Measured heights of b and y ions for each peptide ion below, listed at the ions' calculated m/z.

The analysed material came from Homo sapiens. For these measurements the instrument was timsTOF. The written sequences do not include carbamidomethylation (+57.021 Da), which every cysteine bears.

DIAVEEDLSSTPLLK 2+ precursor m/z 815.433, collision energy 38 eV
229.118	38	b2
300.155	54	b3
399.224	47	b4
470.334	34	y4
528.266	100	b5
571.381	74	y5
657.309	25	b6
658.413	30	y6
745.445	25	y7
858.529	36	y8
885.420	57	b8
972.452	40	b9
973.556	47	y9
1102.599	53	y10
1160.532	33	b11
1231.642	60	y11
1330.710	31	y12
1483.753	34	b14

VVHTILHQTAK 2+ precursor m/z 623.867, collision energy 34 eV
218.150	13	y2
319.198	19	y3
336.203	89	b3
437.251	39	b4
447.256	51	y4
550.335	57	b5
584.315	67	y5
663.419	19	b6
697.399	31	y6
800.478	25	b7
810.483	100	y7
911.531	87	y8
928.536	15	b8
1029.584	23	b9
1048.590	26	y9
1147.658	16	y10

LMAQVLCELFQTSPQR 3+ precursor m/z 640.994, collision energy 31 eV
316.169	62	b3
400.230	83	y3
432.222	69	y7 2+
487.262	52	y4
543.296	40	b5
553.285	17	y9 2+
588.310	100	y5
656.380	57	b6
689.843	73	y11 2+
716.369	89	y6
816.411	57	b7
863.437	61	y7
945.453	43	b8
976.521	48	y8
1058.537	37	b9
1205.606	21	b10

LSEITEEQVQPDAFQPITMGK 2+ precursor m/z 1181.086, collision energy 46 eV
330.166	59	b3
436.222	100	y4
443.250	37	b4
544.298	41	b5
646.359	79	y6
930.441	40	b8
1029.510	42	b9
1157.568	37	b10
1204.603	31	y11
1332.662	27	y12
1369.648	24	b12
1440.685	28	b13